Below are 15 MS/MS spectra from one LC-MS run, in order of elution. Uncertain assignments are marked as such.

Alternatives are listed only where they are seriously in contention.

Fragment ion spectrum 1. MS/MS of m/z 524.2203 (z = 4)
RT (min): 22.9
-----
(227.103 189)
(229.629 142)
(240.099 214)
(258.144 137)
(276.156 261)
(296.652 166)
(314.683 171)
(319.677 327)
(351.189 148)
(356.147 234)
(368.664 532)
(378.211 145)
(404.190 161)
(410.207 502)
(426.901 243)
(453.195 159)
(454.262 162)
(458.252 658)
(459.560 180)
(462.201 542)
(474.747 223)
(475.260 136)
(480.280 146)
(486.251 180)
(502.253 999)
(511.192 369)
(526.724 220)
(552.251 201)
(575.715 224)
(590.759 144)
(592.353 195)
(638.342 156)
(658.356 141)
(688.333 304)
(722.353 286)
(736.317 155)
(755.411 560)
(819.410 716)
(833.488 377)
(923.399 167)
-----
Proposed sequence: RGHTAS[Phospho]ESDEQQWPEEK - likely or RGHT[Phospho]ASESDEQQWPEEK - unlikely or RGHTASES[Phospho]DEQQWPEEK - unlikely
Fragment ions (top candidate):
- y2-H2O+, 258.14
- y2+, 276.16
- b6-H3PO4++, 296.65
- b3+, 351.19
- internal-PEE, 356.15
- b9-H3PO4++, 462.20
- y4+, 502.25
- b9++, 511.19
- b10-H3PO4++, 526.72
- b10++, 575.72
- b11-H3PO4++, 590.76
- y5+, 688.33
- b9-H3PO4+, 923.40

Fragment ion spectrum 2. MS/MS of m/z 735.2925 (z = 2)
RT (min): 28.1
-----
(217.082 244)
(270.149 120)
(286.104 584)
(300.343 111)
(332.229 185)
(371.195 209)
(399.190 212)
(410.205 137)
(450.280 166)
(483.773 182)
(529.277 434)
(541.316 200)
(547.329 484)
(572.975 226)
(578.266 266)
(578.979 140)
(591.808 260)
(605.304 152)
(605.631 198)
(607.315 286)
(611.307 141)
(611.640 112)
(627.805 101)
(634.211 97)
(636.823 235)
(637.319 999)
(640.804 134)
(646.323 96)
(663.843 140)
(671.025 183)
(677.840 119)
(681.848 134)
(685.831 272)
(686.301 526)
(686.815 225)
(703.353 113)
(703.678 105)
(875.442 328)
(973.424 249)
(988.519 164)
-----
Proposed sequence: SES[Phospho]LSNC[Carbamidomethyl]S[Phospho]IGKK - likely or SES[Phospho]LS[Phospho]NC[Carbamidomethyl]SIGKK - unlikely
Fragment ions (top candidate):
- b2+, 217.08
- b3-H3PO4+, 286.10
- y3+, 332.23
- b4-H3PO4+, 399.19
- y10-H3PO4++, 578.27
- precursor-H3PO4++, 686.30
- y8-H3PO4+, 875.44
- y8+, 973.42
- y9-H3PO4+, 988.52

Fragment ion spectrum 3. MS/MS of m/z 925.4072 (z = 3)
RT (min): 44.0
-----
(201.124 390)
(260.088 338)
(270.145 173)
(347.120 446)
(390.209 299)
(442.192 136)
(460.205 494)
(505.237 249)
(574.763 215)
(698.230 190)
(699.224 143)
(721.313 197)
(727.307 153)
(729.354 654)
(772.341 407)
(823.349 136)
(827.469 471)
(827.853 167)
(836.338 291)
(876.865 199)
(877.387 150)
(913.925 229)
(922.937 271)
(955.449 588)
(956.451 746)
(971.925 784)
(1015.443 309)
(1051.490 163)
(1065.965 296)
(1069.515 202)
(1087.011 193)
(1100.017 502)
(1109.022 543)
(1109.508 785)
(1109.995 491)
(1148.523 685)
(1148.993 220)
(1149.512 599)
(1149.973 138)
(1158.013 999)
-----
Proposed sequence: LSSGDPSTSPSLSQTT[Phospho]PSKDTDDQSR - possible or LSSGDPSTSPSLS[Phospho]QTTPSKDTDDQSR - unlikely or LSSGDPSTSPSLSQT[Phospho]TPSKDTDDQSR - unlikely
Fragment ions (top candidate):
- b2+, 201.12
- internal-SGD, 260.09
- b3-H2O+, 270.15
- internal-SSGD, 347.12
- y3+, 390.21
- b5-H2O+, 442.19
- b5+, 460.21
- y4+, 505.24
- y10++, 574.76
- y6+, 721.31
- y7+, 836.34
- y17-H3PO4++, 922.94
- y17++, 971.93
- y18++, 1015.44
- y19++, 1065.97
- y21-H3PO4++, 1109.02
- y10+, 1148.52
- y21-H2O++, 1148.99
- y21++, 1158.01

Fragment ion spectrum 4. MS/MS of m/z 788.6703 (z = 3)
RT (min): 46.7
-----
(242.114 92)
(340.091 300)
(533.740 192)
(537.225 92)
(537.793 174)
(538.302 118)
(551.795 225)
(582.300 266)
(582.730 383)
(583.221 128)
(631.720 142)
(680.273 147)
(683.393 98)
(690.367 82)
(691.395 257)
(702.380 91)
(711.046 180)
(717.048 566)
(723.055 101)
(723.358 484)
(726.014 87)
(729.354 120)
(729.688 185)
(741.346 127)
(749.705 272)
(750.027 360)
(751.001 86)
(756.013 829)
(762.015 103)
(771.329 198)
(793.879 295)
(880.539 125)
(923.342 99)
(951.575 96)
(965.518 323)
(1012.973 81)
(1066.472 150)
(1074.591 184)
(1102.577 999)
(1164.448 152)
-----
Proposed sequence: GNLELRPGGAHPGTC[Carbamidomethyl]S[Phospho]PSRPGS[Phospho] - likely or GNLELRPGGAHPGTC[Carbamidomethyl]S[Phospho]PS[Phospho]RPGS - unlikely or GNLELRPGGAHPGT[Phospho]C[Carbamidomethyl]SPSRPGS[Phospho] - unlikely
Fragment ions (top candidate):
- y3-H3PO4+, 242.11
- y3+, 340.09
- b11++, 551.80
- y6-H3PO4+, 582.30
- y11-H3PO4++, 582.73
- y5+, 583.22
- y11++, 631.72
- y6+, 680.27
- b6+, 683.39
- precursor-H3PO4+++, 756.01
- b16-H3PO4++, 793.88
- b10+, 965.52
- b19++, 1012.97
- b11+, 1102.58
- y11-H3PO4+, 1164.45

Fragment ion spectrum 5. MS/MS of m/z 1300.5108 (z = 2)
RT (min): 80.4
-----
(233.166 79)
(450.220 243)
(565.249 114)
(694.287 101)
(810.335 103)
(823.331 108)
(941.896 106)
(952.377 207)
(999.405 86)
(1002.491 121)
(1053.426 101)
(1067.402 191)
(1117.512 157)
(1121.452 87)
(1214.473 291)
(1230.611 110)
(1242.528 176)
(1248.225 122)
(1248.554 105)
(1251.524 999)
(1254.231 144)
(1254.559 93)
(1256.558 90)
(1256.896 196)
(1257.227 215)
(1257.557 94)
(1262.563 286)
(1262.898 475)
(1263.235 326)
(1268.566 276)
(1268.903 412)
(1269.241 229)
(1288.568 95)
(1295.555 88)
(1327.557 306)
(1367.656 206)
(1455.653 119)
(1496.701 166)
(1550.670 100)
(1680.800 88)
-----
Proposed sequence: LFEDDDS[Phospho]NEKLFDEEEDSSEK - confident
Elemental formula: C105H155N24O51P
Theoretical neutral mass: 2599.0011 Da
Precursor error: +2.3 ppm
Intensity explained: 42%
Backbone bonds with an ion: 9 of 20
Residues the ladder does not order: L1-E9, S18-K21
Fragment ions:
- a2+, 233.17
- y4+, 450.22
- y5+, 565.25
- y6+, 694.29
- y7+, 823.33
- y16-H3PO4++, 941.90
- y8+, 952.38
- y17-H3PO4++, 999.41
- y9+, 1067.40
- y19-H3PO4++, 1121.45
- y10+, 1214.47
- precursor-H3PO4++, 1251.52
- b11-H3PO4+, 1288.57
- y11+, 1327.56
- y12+, 1455.65
- b13-H3PO4+, 1550.67

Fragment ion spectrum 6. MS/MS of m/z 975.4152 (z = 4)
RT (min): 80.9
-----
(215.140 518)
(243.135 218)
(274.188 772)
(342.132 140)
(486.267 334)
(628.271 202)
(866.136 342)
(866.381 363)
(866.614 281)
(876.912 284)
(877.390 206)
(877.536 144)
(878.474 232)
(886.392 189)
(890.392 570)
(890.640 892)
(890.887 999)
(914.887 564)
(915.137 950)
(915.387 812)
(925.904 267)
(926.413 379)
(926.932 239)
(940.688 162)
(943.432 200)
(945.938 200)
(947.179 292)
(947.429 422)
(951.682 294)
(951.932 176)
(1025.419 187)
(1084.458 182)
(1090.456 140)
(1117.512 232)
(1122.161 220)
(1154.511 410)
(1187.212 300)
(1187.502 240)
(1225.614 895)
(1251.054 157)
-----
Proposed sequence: ELPPPS[Phospho]EEIKTGEDEDEEDNDALLKENES[Phospho]PDVR - possible or ELPPPSEEIKT[Phospho]GEDEDEEDNDALLKENES[Phospho]PDVR - unlikely
Fragment ions (top candidate):
- a2+, 215.14
- b2+, 243.14
- y2+, 274.19
- y4+, 486.27
- b15++, 866.38
- b16-H2O++, 914.89
- b16-H2O++ isotope, 915.39
- y18++, 1084.46

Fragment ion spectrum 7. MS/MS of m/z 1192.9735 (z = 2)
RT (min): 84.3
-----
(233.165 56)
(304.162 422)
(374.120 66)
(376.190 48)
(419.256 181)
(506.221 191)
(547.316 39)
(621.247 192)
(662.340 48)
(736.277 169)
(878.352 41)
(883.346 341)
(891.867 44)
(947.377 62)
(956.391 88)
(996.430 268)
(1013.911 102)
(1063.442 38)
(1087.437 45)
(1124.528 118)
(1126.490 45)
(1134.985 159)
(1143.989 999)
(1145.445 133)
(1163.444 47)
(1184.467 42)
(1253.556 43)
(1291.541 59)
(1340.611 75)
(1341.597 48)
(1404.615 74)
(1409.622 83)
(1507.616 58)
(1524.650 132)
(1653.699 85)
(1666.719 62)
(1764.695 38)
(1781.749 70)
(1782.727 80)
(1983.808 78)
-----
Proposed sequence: LFDEEEDS[Phospho]SEKLFDDSDER - probable or LFDEEEDSS[Phospho]EKLFDDSDER - unlikely
Elemental formula: C96H142N23O46P
Theoretical neutral mass: 2383.9217 Da
Precursor error: +4.5 ppm
Intensity explained: 86%
Backbone bonds with an ion: 11 of 18
Residues the ladder does not order: L1-D3, E4-D7, S16-D17, E18-R19
Fragment ions (top candidate):
- a2+, 233.17
- y2+, 304.16
- internal-DEE, 374.12
- b3+, 376.19
- y4+, 506.22
- y5+, 621.25
- y6+, 736.28
- b7+, 878.35
- y7+, 883.35
- y15-H3PO4++, 891.87
- b8-H3PO4+, 947.38
- y16-H3PO4++, 956.39
- y8+, 996.43
- y17-H3PO4++, 1013.91
- y18-H3PO4++, 1087.44
- y9+, 1124.53
- precursor-H3PO4++, 1143.99
- b10-H3PO4+, 1163.44
- precursor-NH3++, 1184.47
- y10+, 1253.56
- b11-H3PO4+, 1291.54
- y11+, 1340.61
- b12-H3PO4+, 1404.62
- y12-H3PO4+, 1409.62
- y12+, 1507.62
- y13-H3PO4+, 1524.65
- y14-H3PO4+, 1653.70
- b14-H3PO4+, 1666.72
- b14+, 1764.70
- b15-H3PO4+, 1781.75
- y15-H3PO4+, 1782.73
- b17-H3PO4+, 1983.81

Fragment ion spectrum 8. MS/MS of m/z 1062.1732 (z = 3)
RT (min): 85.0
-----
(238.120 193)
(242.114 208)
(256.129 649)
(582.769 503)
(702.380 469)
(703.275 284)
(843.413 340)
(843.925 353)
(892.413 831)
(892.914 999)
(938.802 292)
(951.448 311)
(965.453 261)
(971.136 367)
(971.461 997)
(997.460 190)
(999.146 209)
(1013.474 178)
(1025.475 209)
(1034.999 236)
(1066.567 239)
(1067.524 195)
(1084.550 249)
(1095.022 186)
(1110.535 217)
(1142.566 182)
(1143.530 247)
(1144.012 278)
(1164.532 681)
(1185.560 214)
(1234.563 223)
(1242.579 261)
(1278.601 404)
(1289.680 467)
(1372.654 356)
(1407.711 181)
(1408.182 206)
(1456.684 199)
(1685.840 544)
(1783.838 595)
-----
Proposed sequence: ATTPASTANSDVATIPTDT[Phospho]PLKEENEGFVK - possible or ATTPASTANSDVATIPT[Phospho]DTPLKEENEGFVK - unlikely
Fragment ions (top candidate):
- b3-H2O+, 256.13
- y15-H3PO4++, 843.41
- y15++, 892.41
- y15++ isotope, 892.91
- y8+, 951.45
- y18++, 1035.00
- y19++, 1084.55
- y21++, 1185.56
- y22++, 1242.58
- y11+, 1289.68
- y15-H3PO4+, 1685.84
- y15+, 1783.84

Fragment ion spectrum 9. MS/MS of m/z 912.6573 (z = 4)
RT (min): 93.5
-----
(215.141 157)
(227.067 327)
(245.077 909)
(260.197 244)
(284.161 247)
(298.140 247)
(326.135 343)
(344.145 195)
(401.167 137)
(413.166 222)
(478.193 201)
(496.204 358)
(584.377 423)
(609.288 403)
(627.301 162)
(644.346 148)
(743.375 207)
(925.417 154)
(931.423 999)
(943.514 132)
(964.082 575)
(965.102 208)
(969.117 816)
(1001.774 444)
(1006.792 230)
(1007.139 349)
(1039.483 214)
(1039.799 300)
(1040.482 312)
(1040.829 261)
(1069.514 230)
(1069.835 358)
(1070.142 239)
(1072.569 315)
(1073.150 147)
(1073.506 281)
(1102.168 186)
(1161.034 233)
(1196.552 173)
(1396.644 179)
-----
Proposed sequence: EDVSTLIGDDLASC[Carbamidomethyl]KDETDES[Phospho]SKEETEPQVLK - possible or EDVSTLIGDDLASC[Carbamidomethyl]KDETDESS[Phospho]KEETEPQVLK - unlikely or EDVSTLIGDDLAS[Phospho]C[Carbamidomethyl]KDETDESSKEETEPQVLK - unlikely or EDVSTLIGDDLASC[Carbamidomethyl]KDET[Phospho]DESSKEETEPQVLK - unlikely
Fragment ions (top candidate):
- internal-TL, 215.14
- b2-H2O+, 227.07
- b2+, 245.08
- y2+, 260.20
- b3-H2O+, 326.14
- b3+, 344.15
- internal-IGDD, 401.17
- b4-H2O+, 413.17
- y5+, 584.38
- b6-H2O+, 627.30
- y11++, 644.35
- y13-H3PO4++, 743.38
- y8+, 943.51
- y25+++, 964.08
- y26+++, 1001.77
- y27+++, 1039.48
- y9+, 1072.57
- y28+++, 1073.15
- y29+++, 1102.17
- y20-H3PO4++, 1161.03
- y21-H3PO4++, 1196.55
- y25-H3PO4++, 1396.64

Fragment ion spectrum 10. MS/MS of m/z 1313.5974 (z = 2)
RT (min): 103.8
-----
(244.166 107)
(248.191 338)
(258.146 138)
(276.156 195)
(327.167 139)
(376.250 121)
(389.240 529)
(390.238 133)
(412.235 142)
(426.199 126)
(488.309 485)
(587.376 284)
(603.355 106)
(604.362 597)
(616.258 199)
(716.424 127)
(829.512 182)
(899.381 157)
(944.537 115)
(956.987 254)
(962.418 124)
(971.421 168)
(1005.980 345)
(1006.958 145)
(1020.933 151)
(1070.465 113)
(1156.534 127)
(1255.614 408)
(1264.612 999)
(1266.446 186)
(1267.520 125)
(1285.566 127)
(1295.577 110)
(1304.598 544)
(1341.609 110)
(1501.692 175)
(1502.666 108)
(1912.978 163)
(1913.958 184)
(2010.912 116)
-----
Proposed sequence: ESGVAGDPWKEETDT[Phospho]DLEVVLEK - possible or ESGVAGDPWKEET[Phospho]DTDLEVVLEK - possible
Fragment ions (top candidate):
- y2-H2O+, 258.15
- y2+, 276.16
- y3+, 389.24
- internal-PWK, 412.24
- b5-H2O+, 426.20
- y4+, 488.31
- y5+, 587.38
- b7+, 616.26
- y6+, 716.42
- y7+, 829.51
- b9+, 899.38
- y8+, 944.54
- y16-H3PO4++, 956.99
- b18-H3PO4++, 971.42
- y16++, 1005.98
- b11+, 1156.53
- precursor-H3PO4++, 1264.61
- b12+, 1285.57
- precursor-H2O++, 1304.60
- y11+, 1341.61
- y16-H3PO4+, 1912.98
- y16+, 2010.91

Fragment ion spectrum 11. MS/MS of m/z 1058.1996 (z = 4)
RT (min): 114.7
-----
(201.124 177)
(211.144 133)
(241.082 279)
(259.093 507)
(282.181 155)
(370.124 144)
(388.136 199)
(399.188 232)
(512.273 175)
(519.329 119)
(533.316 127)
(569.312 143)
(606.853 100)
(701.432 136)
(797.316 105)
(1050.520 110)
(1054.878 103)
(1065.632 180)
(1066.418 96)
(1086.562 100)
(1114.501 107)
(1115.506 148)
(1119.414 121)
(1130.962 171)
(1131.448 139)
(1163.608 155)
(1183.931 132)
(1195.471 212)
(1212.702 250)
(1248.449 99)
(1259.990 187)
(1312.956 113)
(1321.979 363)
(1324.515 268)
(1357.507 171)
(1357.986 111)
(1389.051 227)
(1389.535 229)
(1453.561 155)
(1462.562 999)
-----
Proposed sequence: SIS[Phospho]EIKPPNLFPLAPQEITHC[Carbamidomethyl]HDEDDDEEEEEEEE - possible
Fragment ions:
- b2+, 201.12
- internal-PL, 211.14
- y2-H2O+, 259.09
- internal-PLA, 282.18
- y3-H2O+, 388.14
- b4-H3PO4+, 399.19
- b5-H3PO4+, 512.27
- internal-PPNLF, 569.31
- y21-H2O++, 1312.96
- y21++, 1321.98
- y22++, 1357.51
- y24-H2O++, 1453.56
- y24++, 1462.56

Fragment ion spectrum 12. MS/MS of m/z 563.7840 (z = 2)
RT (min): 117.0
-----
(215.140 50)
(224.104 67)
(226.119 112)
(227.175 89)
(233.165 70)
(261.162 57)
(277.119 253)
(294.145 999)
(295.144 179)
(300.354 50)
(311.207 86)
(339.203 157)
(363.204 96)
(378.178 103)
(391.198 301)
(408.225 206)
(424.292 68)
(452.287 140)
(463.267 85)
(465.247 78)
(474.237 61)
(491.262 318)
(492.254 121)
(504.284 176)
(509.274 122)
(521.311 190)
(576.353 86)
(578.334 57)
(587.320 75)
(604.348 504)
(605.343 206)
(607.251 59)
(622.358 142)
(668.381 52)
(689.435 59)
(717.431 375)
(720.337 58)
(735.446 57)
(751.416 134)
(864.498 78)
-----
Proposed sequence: LTS[Phospho]PGALLFQ - probable
Elemental formula: C49H80N11O17P
Theoretical neutral mass: 1125.5471 Da
Precursor error: +5.6 ppm
Intensity explained: 35%
Backbone bonds with an ion: 4 of 9
Residues the ladder does not order: L1-T2, S3-A6, F9-Q10
Fragment ions:
- b2+, 215.14
- internal-PGA, 226.12
- y2-NH3+, 277.12
- y2+, 294.15
- internal-PGAL, 339.20
- internal-PGALL, 452.29
- b6-H3PO4+, 509.27
- b6+, 607.25
- b7-H3PO4+, 622.36
- b7+, 720.34
- b8-H3PO4+, 735.45

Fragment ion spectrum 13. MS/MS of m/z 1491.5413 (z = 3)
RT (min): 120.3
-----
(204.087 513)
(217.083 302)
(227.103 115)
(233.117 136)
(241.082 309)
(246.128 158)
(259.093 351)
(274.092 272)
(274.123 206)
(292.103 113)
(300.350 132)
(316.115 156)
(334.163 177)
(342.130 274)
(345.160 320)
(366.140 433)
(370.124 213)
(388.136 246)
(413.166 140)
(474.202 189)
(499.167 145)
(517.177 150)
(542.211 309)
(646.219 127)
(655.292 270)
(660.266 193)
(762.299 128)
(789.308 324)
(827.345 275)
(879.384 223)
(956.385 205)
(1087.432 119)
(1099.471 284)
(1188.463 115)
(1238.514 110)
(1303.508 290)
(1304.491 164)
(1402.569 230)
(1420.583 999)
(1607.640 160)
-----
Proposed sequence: C[Carbamidomethyl]LAEADEPNVT[Phospho]S[Phospho]EEEEEEEEEEEGEPEDAELGDEMTDV - probable
Elemental formula: C171H260N40O92P2S2
Theoretical neutral mass: 4471.5813 Da
Precursor error: +4.6 ppm
Intensity explained: 54%
Backbone bonds with an ion: 10 of 37
Residues the ladder does not order: C1-L2, A5-D6, P8-V10, T11-E25, P26-E30, L31-M35, D37-V38
Fragment ions:
- y2+, 233.12
- a2+, 246.13
- b2+, 274.12
- internal-EAD, 316.12
- y3+, 334.16
- internal-DEP, 342.13
- b3+, 345.16
- internal-EEE-H2O, 370.12
- internal-EEE, 388.14
- internal-ADEP, 413.17
- b4+, 474.20
- internal-EEEE, 517.18
- internal-PEDAE, 542.21
- internal-PEDAEL, 655.29
- b6+, 660.27
- b7+, 789.31
- y8+, 879.38
- b10+, 1099.47
- y13-H2O+, 1402.57
- y13+, 1420.58

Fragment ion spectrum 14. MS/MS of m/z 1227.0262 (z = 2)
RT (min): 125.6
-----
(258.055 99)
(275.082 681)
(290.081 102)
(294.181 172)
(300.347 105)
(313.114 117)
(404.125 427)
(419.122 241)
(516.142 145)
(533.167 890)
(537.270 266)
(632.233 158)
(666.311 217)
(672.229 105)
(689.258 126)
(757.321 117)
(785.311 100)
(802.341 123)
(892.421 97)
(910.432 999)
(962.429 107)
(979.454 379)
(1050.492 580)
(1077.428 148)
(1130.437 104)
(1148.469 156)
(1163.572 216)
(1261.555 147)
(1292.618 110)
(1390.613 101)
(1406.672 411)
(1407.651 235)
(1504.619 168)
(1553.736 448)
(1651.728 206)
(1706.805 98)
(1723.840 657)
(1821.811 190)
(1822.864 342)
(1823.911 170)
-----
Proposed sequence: NC[Carbamidomethyl]EEVGLFNELAS[Phospho]PFENEFK - confident
Elemental formula: C105H154N25O39PS
Theoretical neutral mass: 2452.0294 Da
Precursor error: +3.4 ppm
Intensity explained: 85%
Backbone bonds with an ion: 14 of 19
Residues the ladder does not order: N1-C2, F8-N9, P14-F15, N17-E18, F19-K20
Fragment ions:
- b2-NH3+, 258.06
- b2+, 275.08
- internal-C[Carbamidomethyl]E, 290.08
- y2+, 294.18
- b3+, 404.13
- internal-C[Carbamidomethyl]EE, 419.12
- b4-NH3+, 516.14
- b4+, 533.17
- y4+, 537.27
- b5+, 632.23
- y5+, 666.31
- b6-NH3+, 672.23
- b6+, 689.26
- b7-NH3+, 785.31
- b7+, 802.34
- y7-H2O+, 892.42
- y7+, 910.43
- y8-H3PO4+, 979.45
- y9-H3PO4+, 1050.49
- y8+, 1077.43
- y9+, 1148.47
- y10-H3PO4+, 1163.57
- y10+, 1261.56
- y11-H3PO4+, 1292.62
- y11+, 1390.61
- y12-H3PO4+, 1406.67
- y13-H3PO4+, 1553.74
- y13+, 1651.73
- y15-H3PO4+, 1723.84
- y15+, 1821.81

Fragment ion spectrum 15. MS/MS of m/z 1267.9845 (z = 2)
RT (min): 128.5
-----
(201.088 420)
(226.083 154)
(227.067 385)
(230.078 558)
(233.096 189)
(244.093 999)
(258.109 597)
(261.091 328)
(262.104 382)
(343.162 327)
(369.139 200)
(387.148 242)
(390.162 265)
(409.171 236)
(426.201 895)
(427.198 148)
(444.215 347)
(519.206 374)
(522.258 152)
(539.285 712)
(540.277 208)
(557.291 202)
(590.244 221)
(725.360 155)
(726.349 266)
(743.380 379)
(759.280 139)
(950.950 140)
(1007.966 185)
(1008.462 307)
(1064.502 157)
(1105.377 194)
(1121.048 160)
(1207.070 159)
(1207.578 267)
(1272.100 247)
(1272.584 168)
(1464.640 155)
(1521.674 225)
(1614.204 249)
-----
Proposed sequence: DNLTLWTSDS[Phospho]AGEEC[Carbamidomethyl]DAAEGAEN - possible or DNLTLWTS[Phospho]DSAGEEC[Carbamidomethyl]DAAEGAEN - unlikely
Fragment ions (top candidate):
- internal-AE, 201.09
- b2+, 230.08
- y2-H2O+, 244.09
- internal-AGE, 258.11
- y2+, 262.10
- b3+, 343.16
- y4+, 390.16
- b4-H2O+, 426.20
- b4+, 444.22
- y5+, 519.21
- b5-H2O+, 539.29
- b5+, 557.29
- y6+, 590.24
- b6-H2O+, 725.36
- b6-NH3+, 726.35
- b6+, 743.38
- y8-NH3+, 759.28

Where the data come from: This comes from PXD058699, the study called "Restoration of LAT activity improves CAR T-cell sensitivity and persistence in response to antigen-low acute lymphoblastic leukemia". Source organism: Homo sapiens. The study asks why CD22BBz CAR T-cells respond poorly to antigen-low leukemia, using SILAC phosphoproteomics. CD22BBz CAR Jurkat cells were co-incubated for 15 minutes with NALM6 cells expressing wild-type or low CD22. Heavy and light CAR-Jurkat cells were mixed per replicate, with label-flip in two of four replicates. The proteins were cleaved with trypsin. Data were collected with HCD fragmentation on Q Exactive HF-X.